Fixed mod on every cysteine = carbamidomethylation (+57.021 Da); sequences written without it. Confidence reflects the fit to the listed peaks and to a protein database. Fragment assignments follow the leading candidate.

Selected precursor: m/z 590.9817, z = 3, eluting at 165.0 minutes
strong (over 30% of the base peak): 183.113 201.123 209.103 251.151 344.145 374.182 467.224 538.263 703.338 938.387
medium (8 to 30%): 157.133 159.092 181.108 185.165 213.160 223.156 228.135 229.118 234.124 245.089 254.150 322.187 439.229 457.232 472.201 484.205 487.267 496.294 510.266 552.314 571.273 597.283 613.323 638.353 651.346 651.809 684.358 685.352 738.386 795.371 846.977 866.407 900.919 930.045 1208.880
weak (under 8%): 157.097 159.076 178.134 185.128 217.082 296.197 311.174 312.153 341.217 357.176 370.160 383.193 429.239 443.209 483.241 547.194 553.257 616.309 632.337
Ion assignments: 374.18 (y3), 487.27 (y4), 616.31 (y5), 703.34 (y6), 229.12 (b2), 344.15 (b3), 457.23 (b4), 613.32 (b6), 684.36 (b7), 201.12 (a2), 228.14 (VGA internal), 322.19 (LHA internal), 341.22 (LVGA internal), 467.22 (SELH internal)
Best hit: IDDLVGALSALSELHAF (0.99)
Modifications: none
Theoretical neutral mass: 1769.9200 Da
Bond coverage: 9 of 16
Residues whose order the peaks leave open: I1-D2, V5-G6, L8-L11, H15-F17

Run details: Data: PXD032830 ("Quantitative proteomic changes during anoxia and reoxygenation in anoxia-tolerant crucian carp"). The sample: organism: Carassius carassius. Digestion was done with trypsin. Which instrument? Q Exactive.